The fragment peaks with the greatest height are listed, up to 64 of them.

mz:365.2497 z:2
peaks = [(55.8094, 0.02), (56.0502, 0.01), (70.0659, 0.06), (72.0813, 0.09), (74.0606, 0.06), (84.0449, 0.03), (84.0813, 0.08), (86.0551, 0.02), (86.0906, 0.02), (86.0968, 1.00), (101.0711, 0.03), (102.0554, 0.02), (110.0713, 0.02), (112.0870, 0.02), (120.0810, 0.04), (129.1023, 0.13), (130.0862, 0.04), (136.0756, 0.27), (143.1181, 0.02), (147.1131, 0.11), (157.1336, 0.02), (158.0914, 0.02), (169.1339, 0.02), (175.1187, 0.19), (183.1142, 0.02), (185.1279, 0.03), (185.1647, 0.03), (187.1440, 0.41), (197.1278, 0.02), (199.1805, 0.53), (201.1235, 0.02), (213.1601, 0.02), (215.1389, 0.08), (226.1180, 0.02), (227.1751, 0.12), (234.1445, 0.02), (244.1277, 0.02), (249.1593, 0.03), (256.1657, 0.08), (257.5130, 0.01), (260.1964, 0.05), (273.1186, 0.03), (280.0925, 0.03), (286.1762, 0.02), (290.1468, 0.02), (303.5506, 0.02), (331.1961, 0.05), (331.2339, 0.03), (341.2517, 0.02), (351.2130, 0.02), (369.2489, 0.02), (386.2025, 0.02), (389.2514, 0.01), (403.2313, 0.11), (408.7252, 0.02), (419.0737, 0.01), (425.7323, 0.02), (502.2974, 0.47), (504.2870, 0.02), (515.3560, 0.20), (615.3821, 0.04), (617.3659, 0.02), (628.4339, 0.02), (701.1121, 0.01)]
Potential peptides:
1. TLALAIK - 0.90
Mods: none
Calculated monoisotopic mass: 728.4796 Da
Mass error: +7.1 ppm
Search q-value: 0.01
Taxon: Bos taurus
Residues the ladder does not order: none
Marked peaks: 86.10: imm(L/I); 187.14: a2; 515.36: y5; 129.10: y1-H2O; 147.11: y1; 256.17: int(ALA); 84.08: imm(K-NH3); 215.14: b2; 74.06: a1; 260.20: y2; 130.09: y1-NH3; 331.23: y3; 185.13: int(LA); 157.13: int(LA-CO); 286.18: b3; 628.43: y6; 197.13: b2-H2O; 369.25: int(LALA)

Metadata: The biological source of the sample is Bos taurus. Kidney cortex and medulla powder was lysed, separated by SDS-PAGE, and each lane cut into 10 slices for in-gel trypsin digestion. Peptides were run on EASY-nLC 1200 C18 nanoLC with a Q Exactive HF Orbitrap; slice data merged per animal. Conditions of this sample: strain: German Holstein; material: kidney cortex and medulla; medium: total mixed ration, 15% crude protein. Proteins were digested with trypsin. Acquisition instrument: Q Exactive HF.